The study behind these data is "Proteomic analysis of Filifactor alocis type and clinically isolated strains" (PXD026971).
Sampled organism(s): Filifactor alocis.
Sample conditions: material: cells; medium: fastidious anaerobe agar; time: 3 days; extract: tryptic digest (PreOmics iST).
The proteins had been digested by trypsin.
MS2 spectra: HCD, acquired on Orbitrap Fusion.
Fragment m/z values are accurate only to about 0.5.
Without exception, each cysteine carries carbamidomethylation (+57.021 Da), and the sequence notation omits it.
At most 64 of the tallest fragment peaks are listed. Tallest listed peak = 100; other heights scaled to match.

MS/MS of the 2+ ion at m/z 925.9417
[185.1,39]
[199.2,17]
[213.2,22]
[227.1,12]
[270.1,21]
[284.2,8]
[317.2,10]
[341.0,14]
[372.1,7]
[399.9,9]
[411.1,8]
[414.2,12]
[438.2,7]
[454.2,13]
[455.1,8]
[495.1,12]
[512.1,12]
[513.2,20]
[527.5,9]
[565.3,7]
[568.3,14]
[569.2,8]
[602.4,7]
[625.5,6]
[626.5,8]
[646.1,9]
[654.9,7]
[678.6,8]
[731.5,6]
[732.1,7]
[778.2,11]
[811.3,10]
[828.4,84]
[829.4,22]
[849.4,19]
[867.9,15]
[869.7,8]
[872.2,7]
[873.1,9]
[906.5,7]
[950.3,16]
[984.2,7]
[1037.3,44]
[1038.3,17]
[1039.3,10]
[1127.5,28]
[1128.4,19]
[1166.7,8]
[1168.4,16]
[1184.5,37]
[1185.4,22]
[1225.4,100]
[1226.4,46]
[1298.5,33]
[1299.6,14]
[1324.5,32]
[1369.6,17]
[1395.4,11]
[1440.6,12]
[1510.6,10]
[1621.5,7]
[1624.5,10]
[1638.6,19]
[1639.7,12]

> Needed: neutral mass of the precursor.
Taking the proton mass 1.00728 off the m/z and then multiplying by 2 gives 1849.869 Da.

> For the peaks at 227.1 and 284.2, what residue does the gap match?
They sit 57.1 apart, and that matches glycine (G) (residue mass 57.0).

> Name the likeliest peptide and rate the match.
{"ILGGDAVGMSTACEATAAR": 0.99}

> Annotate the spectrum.
317.2: y(3), 778.2: y(7), 849.4: y(8), 950.3: y(9), 1037.3: y(10), 1168.4: y(11), 1225.4: y(12), 1324.5: y(13), 1395.4: y(14), 1510.6: y(15), 1624.5: y(17), 869.7: y(18)^2+, 227.1: b(2), 284.2: b(3), 438.2: b(5)-H2O, 199.2: a(2), 1038.3: y(10) M+1, 1226.4: y(12) M+1

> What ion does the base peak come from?
m/z 1225.4 is identified as y(12), representing the last 12 residues (GMSTACEATAAR), charge 1+.